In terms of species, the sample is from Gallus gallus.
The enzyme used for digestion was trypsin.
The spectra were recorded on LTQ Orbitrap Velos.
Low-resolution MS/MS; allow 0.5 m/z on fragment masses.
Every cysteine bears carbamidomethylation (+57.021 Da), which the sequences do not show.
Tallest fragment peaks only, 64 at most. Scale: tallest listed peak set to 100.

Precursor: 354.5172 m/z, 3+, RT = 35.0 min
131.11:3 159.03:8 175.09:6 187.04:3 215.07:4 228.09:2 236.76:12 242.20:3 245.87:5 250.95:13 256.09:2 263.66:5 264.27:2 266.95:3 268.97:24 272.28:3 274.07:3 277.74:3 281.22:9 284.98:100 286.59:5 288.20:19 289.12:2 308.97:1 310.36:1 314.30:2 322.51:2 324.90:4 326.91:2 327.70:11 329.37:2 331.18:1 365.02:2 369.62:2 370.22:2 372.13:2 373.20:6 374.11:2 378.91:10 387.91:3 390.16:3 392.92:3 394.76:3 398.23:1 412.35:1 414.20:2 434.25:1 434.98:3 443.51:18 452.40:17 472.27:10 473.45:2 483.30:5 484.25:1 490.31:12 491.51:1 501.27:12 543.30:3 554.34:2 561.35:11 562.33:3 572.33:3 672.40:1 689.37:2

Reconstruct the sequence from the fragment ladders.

With m/z 354.5172 and charge 3+, the precursor has a neutral mass of 1060.530 Da.

The y ladder begins at 19.018 (water plus a proton) and is read from the C-terminus:
y1 175.09: +156.07 = R
y2 288.20: +113.11 = L/I
y? 490.31: +202.11 = a gap, perhaps A + M, or D + S, or T + T
y? 561.35: +71.04 = A
y? 689.37: +128.02 = K/Q
From the end of the y ladder to the whole peptide (MH+): 372.17 = a gap consistent with W + W

From a start of one proton (1.007), the b ions read from the N-terminal end:
b2 159.03: +158.02 = a gap, perhaps A + S, or G + T
b3 274.07: +115.04 = D
b4 373.20: +99.13 = V
b5 501.27: +128.07 = K/Q
b6 572.33: +71.06 = A
From: last b ion; to: whole peptide (MH+ - H2O); difference: 471.20 = an unresolved gap

That gives <gap 158.02>DV(K/Q)A<gap 202.11>LR; these steps do not settle the rest. I and L are not distinguished.

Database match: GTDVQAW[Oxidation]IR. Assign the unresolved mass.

Gap 158.02 -> GT (158.069)
Gap 202.11 -> W[Oxidation] (202.074)
Total: 1060.530 Da calculated, 1060.530 Da from the precursor.

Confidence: highly likely, 90%
Assigned peaks: 131.11 = a2; 159.03 = b2; 175.09 = y1; 250.95 = b5^2+; 274.07 = b3; 281.22 = y4^2+; 288.20 = y2; 373.20 = b4; 374.11 = b4 isotope; 378.91 = b7-H2O^2+; 394.76 = y6^2+; 452.40 = y7^2+; 472.27 = y3-H2O; 473.45 = y3-H2O isotope; 490.31 = y3; 501.27 = b5; 561.35 = y4; 562.33 = y4 isotope; 572.33 = b6; 689.37 = y5